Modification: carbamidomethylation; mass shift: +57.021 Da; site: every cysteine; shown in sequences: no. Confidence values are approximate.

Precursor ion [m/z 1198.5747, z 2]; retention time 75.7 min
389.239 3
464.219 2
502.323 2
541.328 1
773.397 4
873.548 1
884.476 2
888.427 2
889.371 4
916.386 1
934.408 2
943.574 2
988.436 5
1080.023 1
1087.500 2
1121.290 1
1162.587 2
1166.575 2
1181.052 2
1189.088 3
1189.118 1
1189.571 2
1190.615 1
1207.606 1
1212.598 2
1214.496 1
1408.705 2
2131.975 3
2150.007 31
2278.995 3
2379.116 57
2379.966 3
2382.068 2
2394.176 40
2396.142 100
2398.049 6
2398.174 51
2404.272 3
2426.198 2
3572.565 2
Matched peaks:
889.371  y(7)
988.436  y(8)
1087.500  y(9)
2150.007  y(18)
1408.705  b(12)
2131.975  y(18)-H2O
1166.575  precursor-CH4SO^2
1189.571  precursor-H2O^2
2396.142  precursor
Rank 1: FVPLDQM(+15.99)YSLVVVEDNQNNR [0.60]
Probably mixed in: SFVEVNEEGTEASAATGVIIIEK (2+, m/z 1197.10): y(3) 389.239, y(4) 502.323, b(8) 934.408, y(9) 943.574

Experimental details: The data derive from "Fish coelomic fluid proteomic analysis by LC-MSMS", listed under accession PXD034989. Digestion protease: trypsin. Mass spectrometer: timsTOF Pro.